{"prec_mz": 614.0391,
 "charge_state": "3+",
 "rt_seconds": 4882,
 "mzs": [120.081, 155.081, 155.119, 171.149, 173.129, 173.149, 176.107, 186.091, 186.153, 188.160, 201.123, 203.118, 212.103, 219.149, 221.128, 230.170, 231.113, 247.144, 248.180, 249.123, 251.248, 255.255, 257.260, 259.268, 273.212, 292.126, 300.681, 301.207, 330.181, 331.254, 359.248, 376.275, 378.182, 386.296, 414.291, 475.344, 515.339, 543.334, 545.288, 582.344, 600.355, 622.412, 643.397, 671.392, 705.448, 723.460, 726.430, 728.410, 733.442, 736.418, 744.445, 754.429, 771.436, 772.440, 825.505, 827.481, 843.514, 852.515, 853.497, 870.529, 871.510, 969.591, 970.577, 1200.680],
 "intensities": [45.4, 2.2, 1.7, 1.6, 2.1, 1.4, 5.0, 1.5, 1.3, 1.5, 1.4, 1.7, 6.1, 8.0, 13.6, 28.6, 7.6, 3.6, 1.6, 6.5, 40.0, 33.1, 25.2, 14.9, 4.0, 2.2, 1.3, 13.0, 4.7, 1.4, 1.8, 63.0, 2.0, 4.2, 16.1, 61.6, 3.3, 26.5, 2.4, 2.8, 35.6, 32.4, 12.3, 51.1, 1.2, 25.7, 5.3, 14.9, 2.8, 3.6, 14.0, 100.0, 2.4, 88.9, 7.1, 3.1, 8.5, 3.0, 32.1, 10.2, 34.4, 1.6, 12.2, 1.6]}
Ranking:
1. [TMT6plex]-ALEGATVVFTFVK[TMT6plex] (high)
PTMs: a TMT 6/10/11-plex tag on the N-terminus and a TMT 6/10/11-plex tag on K13 | Chemical formula: C82[13C]8H144N16[15N]2O22 | Mass error: +2.3 ppm | Intensity explained: 80% | Backbone bonds with an ion: 12 of 12 | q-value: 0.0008 | Protein match: NADPH-dependent aldehyde reductase 1 (KIW84_030484, A0A9D4XPH4) | Protein positions: 63-75 | Neutral mass: 1839.095 Da | Specificity: one end was not made by the enzyme | Residues whose order the peaks leave open: none
Peak labels:
ion	m/z
Imm-F	120.081
int TV-CO	173.129
int TV	201.123
int VF-CO	219.149
int FT-CO	221.128
whole tag	230.170
int FT-H2O	231.113
int VF	247.144
int FT	249.123
a1	273.212
b1	301.207
y1-NH3	359.248
y1	376.275
a2	386.296
b2	414.291
y2	475.344
a3	515.339
b3	543.334
b4-H2O	582.344
b4	600.355
y3	622.412
a5	643.397
b5	671.392
y4-H2O	705.448
y4	723.460
a6	744.445
b6-H2O	754.429
b6	772.440
a7	843.514
y5-H2O	852.515
b7-H2O	853.497
y5	870.529
b7	871.510
y6	969.591
b8	970.577
b10-H2O	1200.680

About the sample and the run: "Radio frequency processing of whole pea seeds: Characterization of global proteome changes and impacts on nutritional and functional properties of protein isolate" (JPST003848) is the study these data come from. Source organism: Lathyrus oleraceus subsp. oleraceus. Digest: trypsin. Note that the instrument was Q Exactive.